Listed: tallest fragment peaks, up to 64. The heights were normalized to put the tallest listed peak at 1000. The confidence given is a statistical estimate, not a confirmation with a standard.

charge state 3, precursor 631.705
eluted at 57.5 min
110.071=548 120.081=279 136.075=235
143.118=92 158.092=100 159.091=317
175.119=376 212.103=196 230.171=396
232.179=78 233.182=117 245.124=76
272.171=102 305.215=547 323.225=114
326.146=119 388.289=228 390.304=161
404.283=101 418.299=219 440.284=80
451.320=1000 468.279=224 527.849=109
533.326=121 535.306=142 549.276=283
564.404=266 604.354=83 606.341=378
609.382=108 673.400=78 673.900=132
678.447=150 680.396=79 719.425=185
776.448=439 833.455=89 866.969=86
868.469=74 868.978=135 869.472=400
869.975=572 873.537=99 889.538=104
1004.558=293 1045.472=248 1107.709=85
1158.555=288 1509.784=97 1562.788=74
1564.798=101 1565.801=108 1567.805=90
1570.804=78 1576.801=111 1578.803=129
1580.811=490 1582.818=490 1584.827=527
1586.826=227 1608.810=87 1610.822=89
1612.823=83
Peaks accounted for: 451.320 (y1), 564.404 (y2), 678.447 (y3), 535.306 (b2), 606.341 (b3), 719.425 (b4), 776.448 (b5), 889.538 (b6), 1004.558 (b7), 326.146 (internal PNN), 305.215 (tag ion)
Peptide candidates: {"[TMTpro]-TEALGIDPNNIK[TMTpro]": "near certain, 99%"}
Modified residues: a TMTpro tag on the N-terminus and a TMTpro tag on K12; Matched intensity: 27%; Bond coverage: 9 of 11; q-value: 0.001; Protein: DnaJ homolog subfamily C member 7 (DNAJC7, Q99615); Precursor neutral mass: 1892.093 Da; Peptide ends: one end was not made by the enzyme; Stretches of unproven order: T1-E2, P8-N9

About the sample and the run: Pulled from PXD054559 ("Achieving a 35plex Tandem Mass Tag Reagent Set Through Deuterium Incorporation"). Source organism: Homo sapiens. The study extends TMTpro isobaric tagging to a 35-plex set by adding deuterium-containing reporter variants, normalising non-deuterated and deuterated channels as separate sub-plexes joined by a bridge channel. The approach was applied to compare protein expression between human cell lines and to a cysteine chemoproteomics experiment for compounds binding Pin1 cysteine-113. Sample details: material: cells. Protease used: trypsin. The method of fragmentation was HCD.